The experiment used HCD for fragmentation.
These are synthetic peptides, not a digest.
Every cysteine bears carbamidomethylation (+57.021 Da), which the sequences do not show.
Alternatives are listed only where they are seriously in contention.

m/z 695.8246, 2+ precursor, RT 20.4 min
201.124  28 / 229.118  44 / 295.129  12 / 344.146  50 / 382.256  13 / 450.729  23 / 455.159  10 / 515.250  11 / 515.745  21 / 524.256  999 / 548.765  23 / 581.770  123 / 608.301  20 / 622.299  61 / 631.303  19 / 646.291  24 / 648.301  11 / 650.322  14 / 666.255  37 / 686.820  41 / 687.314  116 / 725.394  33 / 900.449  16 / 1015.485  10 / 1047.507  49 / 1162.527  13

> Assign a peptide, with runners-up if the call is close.
- VEDPRKPNCFE, 99%

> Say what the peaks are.
201.124 → a2
229.118 → b2
295.129 → y2
344.146 → b3
382.256 → PRK internal
455.159 → y3
515.250 → y8-18^2+
515.745 → y8-17^2+
524.256 → y8^2+
548.765 → b9^2+
581.770 → y9^2+
622.299 → b10^2+
646.291 → y10^2+
666.255 → y5
686.820 → parent-18^2+
687.314 → parent-17^2+
725.394 → b6
1047.507 → y8
1162.527 → y9

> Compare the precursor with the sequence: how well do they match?
Theoretical m/z 695.8246; mass error 0.0 ppm.

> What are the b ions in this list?
b2, b3, b6, b9 and b10.